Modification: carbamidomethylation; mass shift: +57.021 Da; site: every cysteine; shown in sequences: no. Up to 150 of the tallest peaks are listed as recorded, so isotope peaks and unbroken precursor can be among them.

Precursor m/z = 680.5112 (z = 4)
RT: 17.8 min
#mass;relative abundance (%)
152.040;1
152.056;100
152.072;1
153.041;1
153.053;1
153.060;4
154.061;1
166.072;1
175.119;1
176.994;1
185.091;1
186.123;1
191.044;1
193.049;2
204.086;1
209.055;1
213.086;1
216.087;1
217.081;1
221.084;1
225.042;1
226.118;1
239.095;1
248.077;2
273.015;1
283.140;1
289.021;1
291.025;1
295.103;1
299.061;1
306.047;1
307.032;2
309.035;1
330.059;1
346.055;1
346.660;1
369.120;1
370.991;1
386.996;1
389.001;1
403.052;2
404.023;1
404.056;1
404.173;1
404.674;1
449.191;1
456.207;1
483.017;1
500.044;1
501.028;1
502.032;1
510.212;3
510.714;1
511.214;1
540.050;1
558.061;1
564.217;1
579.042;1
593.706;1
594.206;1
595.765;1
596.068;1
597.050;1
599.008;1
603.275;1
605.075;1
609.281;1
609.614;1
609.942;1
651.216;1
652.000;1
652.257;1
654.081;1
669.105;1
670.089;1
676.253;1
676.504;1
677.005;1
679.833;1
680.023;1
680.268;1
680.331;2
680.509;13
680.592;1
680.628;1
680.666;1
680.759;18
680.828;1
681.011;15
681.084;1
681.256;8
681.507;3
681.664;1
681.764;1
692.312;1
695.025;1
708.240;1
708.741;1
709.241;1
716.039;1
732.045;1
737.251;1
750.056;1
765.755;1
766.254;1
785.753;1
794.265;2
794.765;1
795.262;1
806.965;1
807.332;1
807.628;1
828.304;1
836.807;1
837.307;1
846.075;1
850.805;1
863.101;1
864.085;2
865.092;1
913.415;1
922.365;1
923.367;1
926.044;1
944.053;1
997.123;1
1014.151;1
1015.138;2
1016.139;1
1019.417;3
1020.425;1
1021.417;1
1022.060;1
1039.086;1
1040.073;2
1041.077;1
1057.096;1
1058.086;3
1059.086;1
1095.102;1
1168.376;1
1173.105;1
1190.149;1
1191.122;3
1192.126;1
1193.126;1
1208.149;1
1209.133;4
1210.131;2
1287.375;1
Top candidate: DGKGDACDHDDDNDGIPDDKDNCR - 0.60; none of these - 0.40
Matched peaks: 175.119 y1, 283.140 b3-H2O, 346.660 y5^2+, 404.173 y6^2+, 404.674 y6^2+ iso1, 449.191 y3, 510.212 y8^2+, 510.714 y8^2+ iso1, 511.214 y8^2+ iso2, 564.217 y4, 593.706 b11^2+, 594.206 b11^2+ iso1, 651.216 b12^2+, 676.253 p-NH3^4+, 676.504 p-NH3^4+ iso1, 680.509 p^4+, 692.312 y5, 708.240 b13^2+, 708.741 b13^2+ iso1, 709.241 b13^2+ iso2, 765.755 b14^2+, 766.254 b14^2+ iso1, 785.753 b15-NH3^2+, 794.265 b15^2+, 794.765 b15^2+ iso1, 795.262 b15^2+ iso2, 806.965 y21^3+, 807.332 y6, 850.805 b16^2+, 922.365 y7, 923.367 y7 iso1, 1019.417 y8, 1020.425 y8 iso1, 1168.376 b11-H2O

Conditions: Digest: trypsin. The data were collected using HCD fragmentation.